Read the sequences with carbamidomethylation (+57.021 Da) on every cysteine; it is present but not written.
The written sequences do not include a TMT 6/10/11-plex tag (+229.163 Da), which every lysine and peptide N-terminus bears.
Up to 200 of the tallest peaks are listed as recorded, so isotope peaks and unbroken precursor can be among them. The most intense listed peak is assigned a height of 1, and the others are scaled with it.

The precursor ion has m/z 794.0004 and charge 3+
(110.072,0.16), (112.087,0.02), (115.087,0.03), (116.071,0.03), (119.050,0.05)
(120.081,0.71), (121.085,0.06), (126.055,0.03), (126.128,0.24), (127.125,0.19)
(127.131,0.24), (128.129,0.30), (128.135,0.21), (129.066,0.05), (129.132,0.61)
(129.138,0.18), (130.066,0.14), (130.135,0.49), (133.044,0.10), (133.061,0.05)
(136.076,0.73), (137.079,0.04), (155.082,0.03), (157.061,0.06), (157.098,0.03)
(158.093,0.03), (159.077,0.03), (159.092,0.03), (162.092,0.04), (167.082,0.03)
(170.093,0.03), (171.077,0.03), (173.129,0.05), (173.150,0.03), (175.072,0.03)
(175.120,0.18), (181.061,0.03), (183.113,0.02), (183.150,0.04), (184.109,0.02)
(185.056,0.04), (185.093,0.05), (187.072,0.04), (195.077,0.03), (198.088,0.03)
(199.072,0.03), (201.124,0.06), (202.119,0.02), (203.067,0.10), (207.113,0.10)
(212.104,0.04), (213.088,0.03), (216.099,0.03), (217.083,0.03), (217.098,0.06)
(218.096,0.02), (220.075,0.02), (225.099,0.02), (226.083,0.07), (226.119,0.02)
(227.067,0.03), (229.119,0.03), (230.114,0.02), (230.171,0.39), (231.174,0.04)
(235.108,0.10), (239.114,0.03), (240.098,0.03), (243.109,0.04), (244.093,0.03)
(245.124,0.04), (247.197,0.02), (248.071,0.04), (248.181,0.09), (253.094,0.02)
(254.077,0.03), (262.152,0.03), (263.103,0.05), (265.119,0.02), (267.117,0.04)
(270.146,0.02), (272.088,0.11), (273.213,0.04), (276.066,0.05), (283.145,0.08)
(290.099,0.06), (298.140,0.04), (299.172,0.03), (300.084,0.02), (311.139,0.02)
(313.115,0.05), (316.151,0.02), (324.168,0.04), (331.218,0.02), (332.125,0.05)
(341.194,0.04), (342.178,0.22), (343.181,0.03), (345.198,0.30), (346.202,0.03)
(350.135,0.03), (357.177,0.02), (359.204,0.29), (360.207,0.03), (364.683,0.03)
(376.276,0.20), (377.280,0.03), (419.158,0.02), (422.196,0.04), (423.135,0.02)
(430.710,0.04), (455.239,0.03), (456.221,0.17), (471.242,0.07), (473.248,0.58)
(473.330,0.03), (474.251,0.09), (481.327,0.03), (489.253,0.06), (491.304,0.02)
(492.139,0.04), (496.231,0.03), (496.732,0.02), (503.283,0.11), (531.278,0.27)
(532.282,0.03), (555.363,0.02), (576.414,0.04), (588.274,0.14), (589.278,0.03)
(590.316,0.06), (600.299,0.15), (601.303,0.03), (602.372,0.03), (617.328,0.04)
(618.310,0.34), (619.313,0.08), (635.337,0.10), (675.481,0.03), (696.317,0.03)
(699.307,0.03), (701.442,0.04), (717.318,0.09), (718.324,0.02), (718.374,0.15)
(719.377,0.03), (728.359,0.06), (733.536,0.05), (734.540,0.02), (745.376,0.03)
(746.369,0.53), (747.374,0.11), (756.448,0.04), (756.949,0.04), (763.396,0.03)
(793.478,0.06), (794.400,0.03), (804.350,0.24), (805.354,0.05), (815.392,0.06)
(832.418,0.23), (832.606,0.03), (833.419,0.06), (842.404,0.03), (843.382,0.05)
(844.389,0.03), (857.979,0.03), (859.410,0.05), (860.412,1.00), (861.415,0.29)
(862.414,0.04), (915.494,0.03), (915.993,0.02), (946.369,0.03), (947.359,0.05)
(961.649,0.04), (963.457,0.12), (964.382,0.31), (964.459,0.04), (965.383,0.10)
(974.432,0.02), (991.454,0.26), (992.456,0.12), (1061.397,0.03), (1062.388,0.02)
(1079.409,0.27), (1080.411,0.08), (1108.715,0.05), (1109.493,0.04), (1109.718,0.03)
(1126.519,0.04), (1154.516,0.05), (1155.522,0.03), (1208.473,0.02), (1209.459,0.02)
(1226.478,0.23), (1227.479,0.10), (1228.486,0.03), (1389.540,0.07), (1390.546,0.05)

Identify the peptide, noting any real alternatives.
DWSQNMYFN(+0.98)CSEDNPSR
Match confidence: firm
Alternatives: none found

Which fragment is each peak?
860.412 b5; 136.076 immonium Y; 120.081 immonium F; 129.132 tag reporter; 473.248 y4; 746.369 b4; 130.135 tag reporter; 230.171 whole tag; 618.310 b3; 964.382 y8; 128.129 tag reporter; 345.198 b1; 861.415 b5 M+1; 359.204 y3; 531.278 b2; 1079.409 y9; 991.454 b6; 127.131 tag reporter; 126.128 tag reporter; 804.350 y7; 832.418 a5; 1226.478 y10; 342.178 y3-17; 128.135 tag reporter; 127.125 tag reporter; 175.120 y1; 129.138 tag reporter; 456.221 y4-17; 718.374 a4; 600.299 b3-18; 588.274 y5; 963.457 a6; 992.456 b6 M+1; 747.374 b4 M+1; 503.283 a2; 1227.479 y10 M+1; 133.044 immonium C(cam); 965.383 y8 M+1; 235.108 internal FN(+0.98)-28; 474.251 y4 M+1; 717.318 y6; 1080.411 y9 M+1; 619.313 b3 M+1; 283.145 internal YF-28; 1389.540 y11; 590.316 a3; 728.359 b4-18; 833.419 a5 M+1; 121.085 immonium F M+1; 843.382 b5-17; 276.066 internal N(+0.98)C; 1154.516 b7; 1390.546 y11 M+1; 185.093 internal PS; 805.354 y7 M+1; 947.359 y8-17; 263.103 internal FN(+0.98); 137.079 immonium Y M+1; 212.104 internal NP; 1126.519 a7; 341.194 y3-18; 243.109 internal QN; 492.139 internal N(+0.98)CSE; 245.124 y2-17; 964.459 a6 M+1; 862.414 b5 M+2; 248.071 internal CS; 231.174 whole tag M+1; 217.083 internal SE; 532.282 b2 M+1; 159.092 immonium W; 167.082 internal PS-18; 1228.486 y10 M+2; 360.207 y3 M+1; 158.093 y1-17; 719.377 a4 M+1; 455.239 y4-18; 601.303 b3-18 M+1; 589.278 y5 M+1; 198.088 internal SQ-18; 946.369 y8-18; 346.202 b1 M+1; 157.098 internal PS-28; 199.072 internal SE-18; 1155.522 b7 M+1; 216.099 internal SQ; 343.181 y3-17 M+1; 842.404 b5-18; 844.389 b5-17 M+1; 1061.397 y9-18; 262.152 y2; 699.307 y6-18; 974.432 b6-17; 1062.388 y9-18 M+1; 112.087 immonium R-17; 311.139 internal YF; 184.109 internal NP-28; 423.135 internal FN(+0.98)C; 220.075 internal CS-28; 1208.473 y10-18; 718.324 y6 M+1; 1209.459 y10-17

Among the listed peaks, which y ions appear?
y1, y2, y3, y4, y5, y6, y7, y8, y9, y10 and y11.